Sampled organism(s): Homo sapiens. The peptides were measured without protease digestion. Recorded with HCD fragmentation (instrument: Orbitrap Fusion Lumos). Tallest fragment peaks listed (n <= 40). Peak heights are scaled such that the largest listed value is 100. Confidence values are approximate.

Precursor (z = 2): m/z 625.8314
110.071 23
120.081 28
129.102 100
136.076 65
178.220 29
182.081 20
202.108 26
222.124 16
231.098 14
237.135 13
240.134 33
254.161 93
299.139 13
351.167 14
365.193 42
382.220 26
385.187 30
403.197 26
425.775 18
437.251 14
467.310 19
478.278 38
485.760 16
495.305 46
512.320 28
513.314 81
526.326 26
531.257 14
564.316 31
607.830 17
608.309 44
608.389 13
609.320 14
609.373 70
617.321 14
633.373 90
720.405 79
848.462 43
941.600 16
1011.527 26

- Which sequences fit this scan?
  [-17.0265]-QKYQSPVRVY
Estimated confidence: 99%

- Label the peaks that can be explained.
  633.373 [y5] | 720.405 [y6] | 136.076 [imm. Y] | 848.462 [y7] | 240.134 [b2] | 385.187 [b3-H2O] | 1011.527 [y8] | 403.197 [b3] | 182.081 [y1] | 222.124 [b2-H2O] | 485.760 [b8++] | 531.257 [b4] | 437.251 [y3] | 617.321 [p-NH3++]

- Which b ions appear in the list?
  b2, b3, b4 and b8.

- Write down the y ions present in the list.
  y1, y3, y5, y6, y7 and y8.

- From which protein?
  SEC14-like protein 1 (SEC14L1, Q92503), residues 3 to 12.